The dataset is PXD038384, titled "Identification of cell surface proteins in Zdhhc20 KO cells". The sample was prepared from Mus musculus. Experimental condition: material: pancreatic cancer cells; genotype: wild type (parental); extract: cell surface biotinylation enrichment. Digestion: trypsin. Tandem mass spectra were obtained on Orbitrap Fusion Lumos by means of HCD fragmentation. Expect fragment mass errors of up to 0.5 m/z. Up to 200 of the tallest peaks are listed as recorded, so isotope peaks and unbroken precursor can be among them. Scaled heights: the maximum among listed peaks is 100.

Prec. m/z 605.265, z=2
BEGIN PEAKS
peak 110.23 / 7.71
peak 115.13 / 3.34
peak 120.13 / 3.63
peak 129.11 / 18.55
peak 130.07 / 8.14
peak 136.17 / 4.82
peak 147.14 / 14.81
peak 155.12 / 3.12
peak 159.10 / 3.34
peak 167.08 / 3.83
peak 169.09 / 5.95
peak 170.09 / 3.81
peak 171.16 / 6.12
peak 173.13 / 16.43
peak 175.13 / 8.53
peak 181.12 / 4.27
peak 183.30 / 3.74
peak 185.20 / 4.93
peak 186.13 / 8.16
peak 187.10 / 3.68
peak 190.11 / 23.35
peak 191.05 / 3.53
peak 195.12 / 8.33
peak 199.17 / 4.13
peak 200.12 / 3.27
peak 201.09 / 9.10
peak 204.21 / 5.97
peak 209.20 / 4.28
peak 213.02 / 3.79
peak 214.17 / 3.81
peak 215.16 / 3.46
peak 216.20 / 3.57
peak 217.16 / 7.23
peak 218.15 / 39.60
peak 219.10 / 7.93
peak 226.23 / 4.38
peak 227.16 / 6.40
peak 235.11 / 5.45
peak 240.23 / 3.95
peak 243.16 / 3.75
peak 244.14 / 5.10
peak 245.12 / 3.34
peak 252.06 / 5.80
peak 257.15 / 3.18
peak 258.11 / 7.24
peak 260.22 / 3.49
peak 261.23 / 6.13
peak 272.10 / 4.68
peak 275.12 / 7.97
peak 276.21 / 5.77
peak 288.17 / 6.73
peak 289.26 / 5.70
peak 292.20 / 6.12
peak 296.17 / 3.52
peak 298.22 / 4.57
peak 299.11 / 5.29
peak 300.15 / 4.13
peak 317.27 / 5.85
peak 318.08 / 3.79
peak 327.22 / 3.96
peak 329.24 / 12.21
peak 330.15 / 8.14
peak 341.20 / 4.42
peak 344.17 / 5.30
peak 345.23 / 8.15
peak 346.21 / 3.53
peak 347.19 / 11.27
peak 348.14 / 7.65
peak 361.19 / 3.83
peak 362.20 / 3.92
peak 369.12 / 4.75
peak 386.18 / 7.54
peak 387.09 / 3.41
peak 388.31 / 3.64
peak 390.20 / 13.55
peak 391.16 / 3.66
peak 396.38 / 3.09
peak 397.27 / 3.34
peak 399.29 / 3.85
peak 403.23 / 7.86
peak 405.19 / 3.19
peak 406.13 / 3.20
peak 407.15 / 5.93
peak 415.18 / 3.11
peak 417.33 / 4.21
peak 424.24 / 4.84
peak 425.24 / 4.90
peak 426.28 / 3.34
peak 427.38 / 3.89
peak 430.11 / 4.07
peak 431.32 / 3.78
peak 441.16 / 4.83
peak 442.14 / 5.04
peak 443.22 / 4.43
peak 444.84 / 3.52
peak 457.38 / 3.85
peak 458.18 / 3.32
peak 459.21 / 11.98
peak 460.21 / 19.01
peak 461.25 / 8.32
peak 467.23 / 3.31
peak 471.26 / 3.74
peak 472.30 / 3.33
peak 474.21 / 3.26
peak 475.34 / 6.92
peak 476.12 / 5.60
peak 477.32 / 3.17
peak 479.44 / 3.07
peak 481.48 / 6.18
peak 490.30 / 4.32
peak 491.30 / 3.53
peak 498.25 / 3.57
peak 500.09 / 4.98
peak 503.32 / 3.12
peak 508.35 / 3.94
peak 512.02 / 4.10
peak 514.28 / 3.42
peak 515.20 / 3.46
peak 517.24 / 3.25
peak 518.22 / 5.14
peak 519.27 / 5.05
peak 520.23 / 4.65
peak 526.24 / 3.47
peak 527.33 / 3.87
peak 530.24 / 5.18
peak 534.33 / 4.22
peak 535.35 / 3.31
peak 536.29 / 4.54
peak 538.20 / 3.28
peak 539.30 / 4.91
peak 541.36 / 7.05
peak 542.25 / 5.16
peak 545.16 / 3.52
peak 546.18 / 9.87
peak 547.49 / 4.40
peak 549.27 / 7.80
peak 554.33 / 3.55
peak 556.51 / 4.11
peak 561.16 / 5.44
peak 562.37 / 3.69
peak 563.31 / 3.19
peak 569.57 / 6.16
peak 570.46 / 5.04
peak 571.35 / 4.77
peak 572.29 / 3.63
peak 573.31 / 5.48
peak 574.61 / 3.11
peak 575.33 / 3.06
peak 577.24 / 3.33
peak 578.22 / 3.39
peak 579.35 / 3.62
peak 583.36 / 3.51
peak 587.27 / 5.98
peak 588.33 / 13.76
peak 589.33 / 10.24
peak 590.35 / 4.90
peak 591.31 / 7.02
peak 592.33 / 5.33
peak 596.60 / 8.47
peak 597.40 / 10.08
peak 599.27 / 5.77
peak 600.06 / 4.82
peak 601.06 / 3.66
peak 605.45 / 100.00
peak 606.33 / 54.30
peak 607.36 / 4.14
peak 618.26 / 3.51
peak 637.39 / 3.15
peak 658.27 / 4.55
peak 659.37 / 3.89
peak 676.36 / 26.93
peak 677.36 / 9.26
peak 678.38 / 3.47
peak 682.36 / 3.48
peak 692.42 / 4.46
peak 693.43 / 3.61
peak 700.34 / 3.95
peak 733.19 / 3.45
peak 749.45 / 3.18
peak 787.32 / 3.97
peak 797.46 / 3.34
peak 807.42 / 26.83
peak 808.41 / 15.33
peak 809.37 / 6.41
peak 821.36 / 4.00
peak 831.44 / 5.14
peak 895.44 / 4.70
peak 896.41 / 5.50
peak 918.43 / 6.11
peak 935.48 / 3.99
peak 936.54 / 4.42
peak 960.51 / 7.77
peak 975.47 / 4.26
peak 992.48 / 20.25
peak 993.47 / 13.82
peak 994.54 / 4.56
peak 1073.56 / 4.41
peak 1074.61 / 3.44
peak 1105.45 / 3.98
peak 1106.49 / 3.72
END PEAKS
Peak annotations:
129.11 → y1-H2O
147.14 → y1
190.11 → a2
201.09 → b2-NH3 or y2-NH3
218.15 → y2
258.11 → b3-NH3
275.12 → b3
329.24 → y3-H2O
347.19 → y3
403.23 → b4
460.21 → y4
589.33 → y5
590.35 → y5 13C
676.36 → y6
677.36 → y6 13C
733.19 → b7-NH3
807.42 → y7
808.41 → y7 13C
935.48 → y8
992.48 → y9
993.47 → y9 13C
Candidate peptides: {"NCGQMSEIEAK": "secure, 99%"}
Mods: none | Elemental formula: C47H80N14O19S2 | Calculated mass: 1208.5166 Da | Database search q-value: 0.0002 | Protein: Talin-1 (Tln1, P26039) | Location: 285-295